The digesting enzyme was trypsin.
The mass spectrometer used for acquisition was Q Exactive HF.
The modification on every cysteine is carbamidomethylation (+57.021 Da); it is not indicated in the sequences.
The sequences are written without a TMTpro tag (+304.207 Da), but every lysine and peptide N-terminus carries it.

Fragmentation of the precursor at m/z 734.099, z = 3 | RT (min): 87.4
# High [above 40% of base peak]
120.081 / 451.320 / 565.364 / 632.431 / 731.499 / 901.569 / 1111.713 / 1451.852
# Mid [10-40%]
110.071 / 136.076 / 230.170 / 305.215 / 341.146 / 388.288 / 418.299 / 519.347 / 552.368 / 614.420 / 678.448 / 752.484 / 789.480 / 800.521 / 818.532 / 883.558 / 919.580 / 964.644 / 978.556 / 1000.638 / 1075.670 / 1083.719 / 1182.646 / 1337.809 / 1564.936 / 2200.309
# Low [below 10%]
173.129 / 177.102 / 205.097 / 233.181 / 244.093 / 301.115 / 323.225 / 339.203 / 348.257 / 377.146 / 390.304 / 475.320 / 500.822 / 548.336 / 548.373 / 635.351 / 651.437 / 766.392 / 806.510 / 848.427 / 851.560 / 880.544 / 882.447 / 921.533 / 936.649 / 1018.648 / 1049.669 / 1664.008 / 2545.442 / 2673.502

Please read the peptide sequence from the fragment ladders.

The precursor ion (m/z 734.099, charge 3+) has a neutral mass of 2199.275 Da.

y series | from C-terminus | start H2O + H+ (19.018):
y1 451.320: +432.302 = K(+304.21)
y2 565.364: +114.044 = N
y3 678.448: +113.084 = L/I
y4 806.510: +128.062 = Q
y5 921.533: +115.023 = D
y6 978.556: +57.023 = G
y8 1182.646: +204.090 = a gap, perhaps F + G
Last y ion to MH+: 1017.64 = residues left unassigned

Here is the b series, read from the N-terminus and starting from a proton (1.007):
b1 418.299: +417.292 = L/I with the terminal +304.21
b2 519.347: +101.048 = T
b3 632.431: +113.084 = L/I
b4 731.499: +99.068 = V
b5 818.532: +87.033 = S
b6 919.580: +101.048 = T
b7 1018.648: +99.068 = V
b8 1075.670: +57.022 = G

Given the precursor mass, the b ion at 1075.670 and the y ion at 978.556 break bonds that are 147.06 apart: F

The match is the peptide LTIVSTVGFGDQINK. Its calculated mass is 2199.276 Da. Caveat: nothing in these steps tells L from I.

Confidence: 0.99
Peak assignments:
ion	m/z
immonium F	120.08
int(GF-CO)	177.10
int(GF)	205.10
int(DQ)	244.09
int(GDQ)	301.12
tag ion	305.22
int(GFGD)	377.15
a1	390.30
b1	418.30
y1	451.32
b2	519.35
y2-NH3	548.34
y2	565.36
b3-H2O	614.42
b3	632.43
y3	678.45
b4	731.50
y4-NH3	789.48
b5-H2O	800.52
y4	806.51
b5	818.53
b6-H2O	901.57
b6	919.58
y5	921.53
y6	978.56
b7-H2O	1000.64
b7	1018.65
b8	1075.67
y8	1182.65